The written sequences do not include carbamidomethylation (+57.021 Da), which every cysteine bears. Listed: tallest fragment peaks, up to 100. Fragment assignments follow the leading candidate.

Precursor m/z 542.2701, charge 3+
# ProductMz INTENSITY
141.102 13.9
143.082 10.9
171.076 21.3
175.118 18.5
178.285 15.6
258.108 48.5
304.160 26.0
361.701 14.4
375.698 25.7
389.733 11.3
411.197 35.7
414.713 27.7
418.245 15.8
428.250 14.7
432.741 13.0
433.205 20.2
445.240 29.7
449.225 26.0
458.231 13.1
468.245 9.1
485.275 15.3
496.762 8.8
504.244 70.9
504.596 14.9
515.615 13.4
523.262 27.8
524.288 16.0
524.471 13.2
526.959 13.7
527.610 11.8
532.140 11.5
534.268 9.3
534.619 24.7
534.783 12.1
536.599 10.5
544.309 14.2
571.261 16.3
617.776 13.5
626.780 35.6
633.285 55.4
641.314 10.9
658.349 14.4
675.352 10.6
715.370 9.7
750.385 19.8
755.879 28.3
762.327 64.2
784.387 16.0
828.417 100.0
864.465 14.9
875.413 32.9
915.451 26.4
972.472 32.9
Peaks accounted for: y4 504.244; y6 762.327; y5 633.285; y10-NH3++ 626.780; y7 875.413; y2 304.160; b5++ 375.698; y3 433.205; b5 750.385; y1 175.118; y9++ 571.261; p-NH3+++ 536.599; b7++ 496.762
Proposed peptide: K[GG]IQHELEEAEER
Probability correct: 0.50
Could also be: K[GG]LQHELEEAEER, probability 0.50
Precursor neutral mass: 1623.788 Da

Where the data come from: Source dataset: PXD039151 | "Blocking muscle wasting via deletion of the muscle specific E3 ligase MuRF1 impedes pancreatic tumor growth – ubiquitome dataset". Source species: Mus musculus. Protein cleavage by trypsin. These are HCD spectra acquired on Orbitrap Fusion Lumos.